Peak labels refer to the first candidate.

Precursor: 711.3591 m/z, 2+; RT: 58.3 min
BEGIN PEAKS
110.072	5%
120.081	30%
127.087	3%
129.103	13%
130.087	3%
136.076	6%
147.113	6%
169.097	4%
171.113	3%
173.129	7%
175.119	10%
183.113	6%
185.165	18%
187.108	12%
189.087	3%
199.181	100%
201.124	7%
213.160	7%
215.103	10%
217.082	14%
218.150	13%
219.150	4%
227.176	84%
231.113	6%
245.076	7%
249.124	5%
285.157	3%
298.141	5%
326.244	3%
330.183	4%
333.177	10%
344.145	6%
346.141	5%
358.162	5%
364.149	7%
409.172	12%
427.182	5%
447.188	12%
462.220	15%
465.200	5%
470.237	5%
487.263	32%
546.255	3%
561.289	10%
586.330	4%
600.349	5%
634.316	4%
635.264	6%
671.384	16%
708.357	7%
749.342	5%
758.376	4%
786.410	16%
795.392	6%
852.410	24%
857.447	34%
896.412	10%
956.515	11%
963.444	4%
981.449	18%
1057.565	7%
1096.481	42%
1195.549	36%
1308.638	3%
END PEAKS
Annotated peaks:
y(1)	147.11
y(2)	218.15
y(3)	333.18
y(4)	462.22
y(5)	561.29
y(6)	708.36
y(7)	795.39
y(8)	852.41
y(9)	981.45
y(10)	1096.48
y(11)	1195.55
y(12)	1308.64
b(2)	227.18
b(3)	326.24
y(1)-H2O	129.10
y(1)-NH3	130.09
y(2)-NH3	201.12
y(9)-H2O	963.44
a(2)	199.18
int(LV-CO)	185.17
int(VD-CO)	187.11
int(LV)	213.16
int(VD)	215.10
int(DE-CO)	217.08
int(DE)	245.08
int(VDE)	344.15
imm(F)	120.08
Peptide call: LLVDEGSFVEDAK (prob. 99%)
PTMs: none
Bond coverage: 12 of 12
Protein match: Carboxyl transferase domain protein (MXAN_3759, Q1D5Y2)
Species: Myxococcus xanthus
Measured neutral mass: 1420.704 Da
Stretches of unproven order: none

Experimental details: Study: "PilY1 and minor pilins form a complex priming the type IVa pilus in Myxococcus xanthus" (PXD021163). Sample from Myxococcus xanthus DK 1622. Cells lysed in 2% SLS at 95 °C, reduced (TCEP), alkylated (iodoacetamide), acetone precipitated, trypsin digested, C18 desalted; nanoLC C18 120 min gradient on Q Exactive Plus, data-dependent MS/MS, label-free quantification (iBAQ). Sample details: strain: DK1622 derivative. Peptides were generated by digestion with trypsin.